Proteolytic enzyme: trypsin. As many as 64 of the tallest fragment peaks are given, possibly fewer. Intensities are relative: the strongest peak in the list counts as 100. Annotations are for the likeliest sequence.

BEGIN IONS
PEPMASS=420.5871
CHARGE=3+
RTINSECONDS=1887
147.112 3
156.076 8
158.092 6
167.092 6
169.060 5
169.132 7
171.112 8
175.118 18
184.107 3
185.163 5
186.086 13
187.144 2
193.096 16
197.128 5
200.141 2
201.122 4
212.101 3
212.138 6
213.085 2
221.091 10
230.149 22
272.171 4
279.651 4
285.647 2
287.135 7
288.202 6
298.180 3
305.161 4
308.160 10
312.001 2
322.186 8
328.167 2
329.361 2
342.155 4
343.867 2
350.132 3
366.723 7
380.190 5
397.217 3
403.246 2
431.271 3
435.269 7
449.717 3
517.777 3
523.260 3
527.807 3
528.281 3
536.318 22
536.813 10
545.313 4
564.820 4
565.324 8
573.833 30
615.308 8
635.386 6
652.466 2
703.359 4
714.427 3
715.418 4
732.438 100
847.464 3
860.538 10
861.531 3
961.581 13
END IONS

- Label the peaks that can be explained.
  732.44	y6
573.83	y10++
536.32	y4
230.15	int. TK
175.12	y1
961.58	y8
186.09	int. GQ
860.54	y7
536.81	y9-NH3++
322.19	y2
565.32	y10-NH3++
171.11	b2
287.14	int. GQT
169.13	int. PV-CO
366.72	y6++
435.27	y3
635.39	y5
212.14	int. TK-H2O
158.09	y1-NH3
197.13	int. PV
305.16	y2-NH3
201.12	int. VT
715.42	y6-NH3
714.43	y6-H2O

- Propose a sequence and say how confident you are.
  IGQTKPVTIFR (prob. 99%)

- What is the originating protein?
  Protein CHROMATIN REMODELING 19 (ETL1, Q9ZUL5), residues 700 to 710 (not unique: other genes encoding it, 2).